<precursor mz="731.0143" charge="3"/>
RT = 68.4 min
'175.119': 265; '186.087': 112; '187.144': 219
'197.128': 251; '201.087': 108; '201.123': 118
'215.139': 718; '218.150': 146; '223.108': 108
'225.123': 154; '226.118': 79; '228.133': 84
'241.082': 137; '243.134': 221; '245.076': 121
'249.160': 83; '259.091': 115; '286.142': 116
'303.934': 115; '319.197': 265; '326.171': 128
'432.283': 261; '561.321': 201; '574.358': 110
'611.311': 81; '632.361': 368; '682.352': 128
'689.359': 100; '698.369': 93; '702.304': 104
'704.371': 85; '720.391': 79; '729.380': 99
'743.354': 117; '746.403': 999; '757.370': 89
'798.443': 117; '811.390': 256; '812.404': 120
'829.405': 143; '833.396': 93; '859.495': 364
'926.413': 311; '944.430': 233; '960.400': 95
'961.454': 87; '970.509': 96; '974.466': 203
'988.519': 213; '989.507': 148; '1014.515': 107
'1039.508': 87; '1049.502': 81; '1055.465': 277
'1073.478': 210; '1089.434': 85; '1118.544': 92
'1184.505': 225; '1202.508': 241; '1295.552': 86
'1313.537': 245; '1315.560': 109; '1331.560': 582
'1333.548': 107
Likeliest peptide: ELTERAEDEEEINAELTAK at M+1
Certainty: 0.90
Mods: none; Elemental formula: C90H148N24O39; Monoisotopic mass: 2189.0336 Da; Intensity explained: 70%; Source protein: Myosin-4 (Myh4, Q5SX39); Protein positions: 925-943; Species: Mus musculus; Order not shown by the fragments: E1-L2, T3-E7, A18-K19
Peak assignments: 746.403 (y7), 215.139 (a2), 1331.560 (b11), 632.361 (y6), 859.495 (y8), 926.413 (b8-H2O), 1055.465 (b9-H2O), 319.197 (y3), 432.283 (y4), 811.390 (b7-H2O), 1313.537 (b11-H2O), 1202.508 (b10), 944.430 (b8), 1184.505 (b10-H2O), 243.134 (b2), 988.519 (y9), 1073.478 (b9), 974.466 (y17^2), 561.321 (y5), 225.123 (b2-H2O), 218.150 (y2), 829.405 (b7), 241.082 (int EE-H2O), 326.171 (b3-H2O), 682.352 (b6-H2O), 245.076 (int ED), 201.123 (y2-NH3), 259.091 (int EE), 186.087 (int NA), 201.087 (int AE), 729.380 (y7-NH3), 970.509 (y9-H2O), 228.133 (int IN), 611.311 (b5-H2O)

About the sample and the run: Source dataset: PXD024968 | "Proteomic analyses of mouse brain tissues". The sample derives from Mus musculus. Proteins were digested with trypsin. Spectra were acquired by HCD fragmentation; the instrument was Q Exactive HF.